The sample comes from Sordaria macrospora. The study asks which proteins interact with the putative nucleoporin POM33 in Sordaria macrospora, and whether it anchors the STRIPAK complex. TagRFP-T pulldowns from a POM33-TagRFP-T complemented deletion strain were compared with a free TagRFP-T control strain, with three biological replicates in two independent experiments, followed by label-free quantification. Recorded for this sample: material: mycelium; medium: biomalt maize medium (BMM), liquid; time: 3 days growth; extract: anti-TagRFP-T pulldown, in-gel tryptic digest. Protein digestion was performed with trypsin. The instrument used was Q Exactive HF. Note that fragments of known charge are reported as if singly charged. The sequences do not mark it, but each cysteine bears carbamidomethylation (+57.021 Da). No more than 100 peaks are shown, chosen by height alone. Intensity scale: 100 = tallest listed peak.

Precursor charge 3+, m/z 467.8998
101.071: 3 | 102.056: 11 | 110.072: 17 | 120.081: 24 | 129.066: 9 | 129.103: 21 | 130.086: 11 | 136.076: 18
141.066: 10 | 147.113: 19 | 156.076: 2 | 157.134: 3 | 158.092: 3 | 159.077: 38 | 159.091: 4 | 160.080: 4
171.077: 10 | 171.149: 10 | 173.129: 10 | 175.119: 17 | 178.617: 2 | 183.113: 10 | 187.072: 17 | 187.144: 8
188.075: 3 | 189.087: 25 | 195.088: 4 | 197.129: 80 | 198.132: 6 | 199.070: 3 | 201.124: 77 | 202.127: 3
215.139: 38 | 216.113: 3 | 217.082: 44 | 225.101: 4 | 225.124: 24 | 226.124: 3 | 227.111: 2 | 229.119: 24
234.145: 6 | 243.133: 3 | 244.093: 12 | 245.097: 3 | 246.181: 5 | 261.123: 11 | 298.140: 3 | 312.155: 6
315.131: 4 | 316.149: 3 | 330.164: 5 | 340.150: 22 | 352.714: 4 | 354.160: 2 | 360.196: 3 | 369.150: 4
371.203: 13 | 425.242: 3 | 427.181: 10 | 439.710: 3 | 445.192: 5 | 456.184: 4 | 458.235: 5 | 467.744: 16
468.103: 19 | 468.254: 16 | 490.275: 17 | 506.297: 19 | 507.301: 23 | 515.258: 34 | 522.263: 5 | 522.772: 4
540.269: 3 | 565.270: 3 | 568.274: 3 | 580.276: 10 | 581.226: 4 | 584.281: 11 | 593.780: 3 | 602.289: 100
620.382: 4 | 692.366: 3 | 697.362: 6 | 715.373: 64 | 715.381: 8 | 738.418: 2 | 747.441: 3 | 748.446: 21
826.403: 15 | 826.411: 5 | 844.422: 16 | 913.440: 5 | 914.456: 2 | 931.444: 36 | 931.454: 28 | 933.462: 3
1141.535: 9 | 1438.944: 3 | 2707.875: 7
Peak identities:
- 102.056: a1
- 110.072: H immonium
- 129.103: y1-H2O
- 130.086: y1-NH3
- 147.113: y1
- 215.139: a2
- 225.124: b2-H2O
- 226.124: b2-H2O isotope
- 234.145: y2
- 243.133: b2
- 298.140: DLS-H2O internal
- 316.149: DLS internal
- 330.164: a3
- 340.150: b3-H2O
- 369.150: SGSH internal
- 371.203: y3
- 445.192: DLSE internal
- 458.235: y4
- 515.258: y5
- 522.772: y10++
- 540.269: b5-H2O
- 580.276: y11++
- 584.281: y6-H2O
- 602.289: y6
- 697.362: y7-H2O
- 715.373: y7
- 826.403: y8-H2O
- 844.422: y8
- 913.440: y9-H2O
- 931.444: y9
- 1141.535: y11-H2O
Suggested sequence: ELDLSELSGSHSK
Chance of being right: 99%
Next best: none close
Modifications: none
Formula: C58H96N16O24
Mass error: -0.5 ppm
Backbone bonds with an ion: 11 of 12
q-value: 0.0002
Source protein: Transport protein USO1 (SMACR_09359, A0A8S8ZFR5)
Taxon: Sordaria macrospora
Observed mass: 1400.678 Da